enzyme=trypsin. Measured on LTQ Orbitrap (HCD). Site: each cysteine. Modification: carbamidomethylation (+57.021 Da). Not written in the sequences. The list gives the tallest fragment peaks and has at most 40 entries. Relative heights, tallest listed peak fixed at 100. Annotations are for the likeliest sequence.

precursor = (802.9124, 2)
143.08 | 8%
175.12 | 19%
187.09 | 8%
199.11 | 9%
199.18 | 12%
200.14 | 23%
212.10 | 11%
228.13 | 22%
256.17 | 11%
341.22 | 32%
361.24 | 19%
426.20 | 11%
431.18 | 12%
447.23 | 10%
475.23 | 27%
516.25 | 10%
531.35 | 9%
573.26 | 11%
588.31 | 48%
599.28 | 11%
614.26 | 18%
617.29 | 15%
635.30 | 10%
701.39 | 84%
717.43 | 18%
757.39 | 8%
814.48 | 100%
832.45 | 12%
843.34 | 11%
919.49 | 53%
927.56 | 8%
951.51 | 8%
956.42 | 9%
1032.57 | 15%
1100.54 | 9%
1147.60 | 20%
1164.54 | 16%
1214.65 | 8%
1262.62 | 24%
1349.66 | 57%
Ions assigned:
| m/z | ion |
|---|---|
| 361.24 | y3 |
| 531.35 | y5 |
| 717.43 | y6 |
| 832.45 | y7 |
| 919.49 | y8 |
| 1032.57 | y9 |
| 1147.60 | y10 |
| 1262.62 | y11 |
| 1349.66 | y12 |
| 143.08 | b2 |
| 256.17 | b3 |
| 573.26 | b6 |
| 431.18 | ISDD internal |
Sequence: AAISDDISDWGITLK
Confidence: near certain, 99%
PTMs: none | Calculated mass: 1603.8094 Da | Bonds covered: 10 of 14 | Measured neutral mass: 1603.810 Da | Stretches of unproven order: G11-I12, T13-K15